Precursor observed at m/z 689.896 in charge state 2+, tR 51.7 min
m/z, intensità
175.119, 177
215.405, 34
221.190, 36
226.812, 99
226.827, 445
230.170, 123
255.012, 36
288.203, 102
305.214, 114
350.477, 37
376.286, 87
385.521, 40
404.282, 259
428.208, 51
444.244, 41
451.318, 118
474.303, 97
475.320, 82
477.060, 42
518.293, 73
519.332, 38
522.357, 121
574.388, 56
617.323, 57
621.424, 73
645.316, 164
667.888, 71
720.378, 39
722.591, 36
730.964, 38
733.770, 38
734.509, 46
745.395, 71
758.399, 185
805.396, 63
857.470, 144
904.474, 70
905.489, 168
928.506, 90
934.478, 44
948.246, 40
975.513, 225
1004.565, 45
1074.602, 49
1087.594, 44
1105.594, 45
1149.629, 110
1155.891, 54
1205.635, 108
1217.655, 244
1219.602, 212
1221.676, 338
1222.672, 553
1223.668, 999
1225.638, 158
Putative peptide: [TMTpro]-VAVDSEVTVR (confident)
Modified residues: a TMTpro tag on the N-terminus
Explained intensity: 22%
Observed mass: 1377.777 Da
Marked peaks: 175.119 (y1), 305.214 (tag ion), 376.286 (a1), 404.282 (b1), 474.303 (y4), 475.320 (b2), 574.388 (b3), 805.396 (y7), 904.474 (y8), 905.489 (b6), 975.513 (y9), 1004.565 (b7), 1087.594 (b8-H2O), 1105.594 (b8)

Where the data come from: The peptides result from digestion with trypsin. Recorded on Orbitrap Fusion Lumos.